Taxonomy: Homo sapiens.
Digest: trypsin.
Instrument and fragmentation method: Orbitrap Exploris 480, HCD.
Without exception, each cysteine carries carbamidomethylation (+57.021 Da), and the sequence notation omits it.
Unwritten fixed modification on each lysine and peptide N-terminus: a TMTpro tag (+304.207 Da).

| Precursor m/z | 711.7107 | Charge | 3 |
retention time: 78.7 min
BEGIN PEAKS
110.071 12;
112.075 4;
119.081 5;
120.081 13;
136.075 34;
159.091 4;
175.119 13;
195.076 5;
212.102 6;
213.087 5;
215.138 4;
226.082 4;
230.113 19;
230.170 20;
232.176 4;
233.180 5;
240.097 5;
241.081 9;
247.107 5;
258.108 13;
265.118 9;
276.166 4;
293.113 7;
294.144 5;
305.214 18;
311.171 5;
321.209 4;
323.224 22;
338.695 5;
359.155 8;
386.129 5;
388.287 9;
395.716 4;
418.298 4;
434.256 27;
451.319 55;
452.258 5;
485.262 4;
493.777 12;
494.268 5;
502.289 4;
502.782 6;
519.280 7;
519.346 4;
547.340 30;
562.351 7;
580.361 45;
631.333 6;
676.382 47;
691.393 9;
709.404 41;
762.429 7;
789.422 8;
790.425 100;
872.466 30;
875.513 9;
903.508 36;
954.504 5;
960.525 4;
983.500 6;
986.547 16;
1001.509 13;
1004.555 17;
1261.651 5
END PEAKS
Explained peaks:
immonium Y 136.075
internal-TQ-H2O 212.102
internal-LT 215.138
internal-TQ 230.113
internal-QQ(deam) 258.108
internal-Q(deam)Y-CO 265.118
internal-Q(deam)Y 293.113
cleaved tag 305.214
internal-TQQ(deam) 359.155
b1 434.256
y1 451.319
a2 519.346
b2 547.340
y2-H2O 562.351
y2 580.361
b3 676.382
y3-H2O 691.393
y3 709.404
a4 762.429
b4 790.425
y4 872.466
a5 875.513
b5 903.508
y5-H2O 983.500
b6-H2O 986.547
y5 1001.509
b6 1004.555
b8 1261.651
Proposed peptide: EIENLTQQ(deam)YEEK
Probability: 95%
PTMs: deamidation on Q8; Formula: C81[13C]14H151N17[15N]4O33; Monoisotopic mass: 2132.1134 Da; Mass error: -1.5 ppm; Explained intensity: 72%; Cleavages seen: 11 of 11; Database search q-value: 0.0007; Protein match: Myosin-11 (MYH11, P35749); Protein positions: 1400-1411; Taxon: Homo sapiens